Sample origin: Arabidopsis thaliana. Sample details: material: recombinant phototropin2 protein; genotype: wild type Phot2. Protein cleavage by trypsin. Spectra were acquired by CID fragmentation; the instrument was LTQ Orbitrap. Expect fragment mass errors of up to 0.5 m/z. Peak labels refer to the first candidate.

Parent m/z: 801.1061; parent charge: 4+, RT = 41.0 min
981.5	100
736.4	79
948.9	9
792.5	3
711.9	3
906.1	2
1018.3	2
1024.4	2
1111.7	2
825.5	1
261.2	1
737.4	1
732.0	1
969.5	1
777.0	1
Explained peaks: no assignments
Peptide candidates: unassigned